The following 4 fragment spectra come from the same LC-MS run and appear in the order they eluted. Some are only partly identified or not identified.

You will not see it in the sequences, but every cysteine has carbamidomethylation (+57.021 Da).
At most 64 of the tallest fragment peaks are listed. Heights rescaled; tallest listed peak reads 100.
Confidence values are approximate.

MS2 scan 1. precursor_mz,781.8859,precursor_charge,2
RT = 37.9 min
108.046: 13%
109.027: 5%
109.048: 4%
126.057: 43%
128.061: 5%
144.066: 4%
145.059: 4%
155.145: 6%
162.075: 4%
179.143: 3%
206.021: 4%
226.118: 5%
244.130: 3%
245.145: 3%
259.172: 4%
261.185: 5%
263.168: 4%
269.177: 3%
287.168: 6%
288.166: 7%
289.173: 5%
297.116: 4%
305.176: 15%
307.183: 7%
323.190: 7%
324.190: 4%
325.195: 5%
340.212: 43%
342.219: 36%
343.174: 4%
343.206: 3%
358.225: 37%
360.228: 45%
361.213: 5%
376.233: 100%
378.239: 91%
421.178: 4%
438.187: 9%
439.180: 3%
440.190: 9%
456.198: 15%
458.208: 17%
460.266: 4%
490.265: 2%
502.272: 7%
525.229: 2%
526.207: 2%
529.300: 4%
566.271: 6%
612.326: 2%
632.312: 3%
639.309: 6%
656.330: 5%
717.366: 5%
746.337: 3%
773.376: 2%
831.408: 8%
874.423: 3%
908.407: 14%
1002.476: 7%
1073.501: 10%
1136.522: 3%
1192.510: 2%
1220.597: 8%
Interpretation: ATAVFAQQNGDWVR
Confidence in the match: 45%
Fragment annotation: b3-H2O = 226.118, b3 = 244.130, y3 = 460.266, b5 = 490.265, y5 = 632.312, parent-NH3^2+ = 773.376, y7 = 874.423, y8 = 1002.476, y9 = 1073.501, y10 = 1220.597

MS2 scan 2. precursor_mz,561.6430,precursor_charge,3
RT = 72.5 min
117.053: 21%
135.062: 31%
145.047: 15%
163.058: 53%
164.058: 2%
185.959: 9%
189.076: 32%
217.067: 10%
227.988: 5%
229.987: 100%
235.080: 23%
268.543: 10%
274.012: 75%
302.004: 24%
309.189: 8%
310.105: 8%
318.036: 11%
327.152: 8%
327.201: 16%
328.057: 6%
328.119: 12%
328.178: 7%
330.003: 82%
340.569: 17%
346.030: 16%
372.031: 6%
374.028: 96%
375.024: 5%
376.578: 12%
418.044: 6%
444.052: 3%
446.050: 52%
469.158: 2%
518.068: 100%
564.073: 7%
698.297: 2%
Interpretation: unassigned

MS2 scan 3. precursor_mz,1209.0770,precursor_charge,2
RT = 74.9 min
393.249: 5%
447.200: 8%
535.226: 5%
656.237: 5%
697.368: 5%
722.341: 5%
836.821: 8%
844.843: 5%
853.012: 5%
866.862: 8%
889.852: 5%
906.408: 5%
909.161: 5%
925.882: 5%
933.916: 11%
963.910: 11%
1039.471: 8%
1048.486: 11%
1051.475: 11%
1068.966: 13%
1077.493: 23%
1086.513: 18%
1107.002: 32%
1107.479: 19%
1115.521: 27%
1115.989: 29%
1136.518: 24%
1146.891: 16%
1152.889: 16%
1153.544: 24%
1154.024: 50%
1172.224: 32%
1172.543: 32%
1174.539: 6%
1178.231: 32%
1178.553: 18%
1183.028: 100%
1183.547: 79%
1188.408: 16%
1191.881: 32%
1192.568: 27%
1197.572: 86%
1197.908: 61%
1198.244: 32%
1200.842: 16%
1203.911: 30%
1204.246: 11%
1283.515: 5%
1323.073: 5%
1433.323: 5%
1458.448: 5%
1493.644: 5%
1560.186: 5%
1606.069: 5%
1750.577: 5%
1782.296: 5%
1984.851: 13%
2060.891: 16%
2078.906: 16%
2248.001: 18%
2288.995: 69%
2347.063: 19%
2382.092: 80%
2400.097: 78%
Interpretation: unidentified

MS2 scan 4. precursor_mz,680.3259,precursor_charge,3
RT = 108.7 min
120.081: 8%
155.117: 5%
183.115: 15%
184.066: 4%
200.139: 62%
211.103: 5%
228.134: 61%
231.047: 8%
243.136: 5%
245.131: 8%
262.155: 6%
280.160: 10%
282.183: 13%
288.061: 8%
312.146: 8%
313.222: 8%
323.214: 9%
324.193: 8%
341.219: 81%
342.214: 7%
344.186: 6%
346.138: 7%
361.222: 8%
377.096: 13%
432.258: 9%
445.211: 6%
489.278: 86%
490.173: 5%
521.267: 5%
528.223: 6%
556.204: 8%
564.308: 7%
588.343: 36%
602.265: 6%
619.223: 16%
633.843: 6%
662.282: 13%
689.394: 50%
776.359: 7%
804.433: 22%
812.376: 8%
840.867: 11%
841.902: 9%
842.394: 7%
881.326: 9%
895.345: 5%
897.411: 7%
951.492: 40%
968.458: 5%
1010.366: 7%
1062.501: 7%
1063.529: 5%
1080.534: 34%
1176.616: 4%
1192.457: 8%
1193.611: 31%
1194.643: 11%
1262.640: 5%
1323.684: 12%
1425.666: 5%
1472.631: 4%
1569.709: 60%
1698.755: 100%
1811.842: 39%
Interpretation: unassigned

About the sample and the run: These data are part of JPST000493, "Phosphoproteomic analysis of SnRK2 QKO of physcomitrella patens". Sample details: organism: Physcomitrella patens. Protease for the digest: trypsin. The measurements were made on TripleTOF 5600.